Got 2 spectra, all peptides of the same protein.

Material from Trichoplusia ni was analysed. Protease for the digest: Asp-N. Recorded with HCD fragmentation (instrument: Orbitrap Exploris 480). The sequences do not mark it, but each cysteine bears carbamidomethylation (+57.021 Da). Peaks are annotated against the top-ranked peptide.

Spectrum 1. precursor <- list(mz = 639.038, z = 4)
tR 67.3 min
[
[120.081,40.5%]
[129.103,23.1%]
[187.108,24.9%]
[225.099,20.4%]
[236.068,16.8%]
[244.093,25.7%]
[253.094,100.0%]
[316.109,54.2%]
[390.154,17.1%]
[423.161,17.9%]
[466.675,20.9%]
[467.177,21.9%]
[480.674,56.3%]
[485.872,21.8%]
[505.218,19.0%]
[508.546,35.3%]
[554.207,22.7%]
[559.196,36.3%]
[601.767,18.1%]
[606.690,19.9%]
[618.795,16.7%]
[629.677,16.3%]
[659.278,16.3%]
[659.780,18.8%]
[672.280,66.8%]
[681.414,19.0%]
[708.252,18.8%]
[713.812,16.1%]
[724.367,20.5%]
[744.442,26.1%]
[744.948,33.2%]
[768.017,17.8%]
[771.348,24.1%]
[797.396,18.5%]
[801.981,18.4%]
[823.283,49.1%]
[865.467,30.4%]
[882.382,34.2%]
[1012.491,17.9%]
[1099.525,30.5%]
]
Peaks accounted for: 316.109 is y2+, 559.196 is y4+, 672.280 is y5+, 771.348 is y6+, 1012.491 is y8+, 1099.525 is y9+, 618.795 is y10++, 797.396 is y13++, 253.094 is b2+, 390.154 is b3+, 708.252 is b6+, 823.283 is b7+, 480.674 is b8++, 554.207 is b9++, 659.278 is b11++, 882.382 is y7-NH3+, 225.099 is a2+, 244.093 is int. NE, 120.081 is imm F, 659.780 is b11++ isotope
Assignment: DHHCSADHFPIHSLQVLNEHC
Match confidence: 90%
Also possible: none found

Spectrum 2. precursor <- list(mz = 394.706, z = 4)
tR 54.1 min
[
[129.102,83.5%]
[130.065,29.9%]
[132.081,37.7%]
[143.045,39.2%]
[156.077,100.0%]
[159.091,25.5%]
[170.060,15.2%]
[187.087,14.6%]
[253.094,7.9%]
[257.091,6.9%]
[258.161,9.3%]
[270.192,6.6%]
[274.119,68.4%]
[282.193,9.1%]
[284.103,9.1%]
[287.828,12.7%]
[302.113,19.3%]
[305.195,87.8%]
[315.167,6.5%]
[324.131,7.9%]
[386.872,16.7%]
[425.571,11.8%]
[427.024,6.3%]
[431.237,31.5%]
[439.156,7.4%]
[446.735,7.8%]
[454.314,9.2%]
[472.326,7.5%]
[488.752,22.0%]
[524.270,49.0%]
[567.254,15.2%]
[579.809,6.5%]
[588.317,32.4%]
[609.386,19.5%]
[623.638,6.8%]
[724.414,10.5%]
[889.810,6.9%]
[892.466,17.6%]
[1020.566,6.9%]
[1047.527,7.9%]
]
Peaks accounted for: 156.077 is y1+, 609.386 is y5+, 305.195 is y5++, 724.414 is y6+, 431.237 is y7++, 287.828 is y7+++, 488.752 is y8++, 1047.527 is y9+, 524.270 is y9++, 588.317 is y10++, 425.571 is y11+++, 302.113 is b2+, 579.809 is y10-NH3++, 284.103 is b2-H2O+, 274.119 is a2+, 253.094 is int. DH, 270.192 is int. LR, 315.167 is int. KAD, 324.131 is int. ADH, 439.156 is int. ADHD, 454.314 is int. LRAL, 159.091 is imm W
Assignment: DWVKADHDLRALH
Match confidence: 99%
Also possible: none found

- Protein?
  WD repeat-containing protein 26 (LOC113497806, A0A7E5VZ16).

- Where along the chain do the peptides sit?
  DWVKADHDLRALH (84-96), DHHCSADHFPIHSLQVLNEHC (240-260).

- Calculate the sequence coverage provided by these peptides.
  Coverage = 34/553 residues = 6%.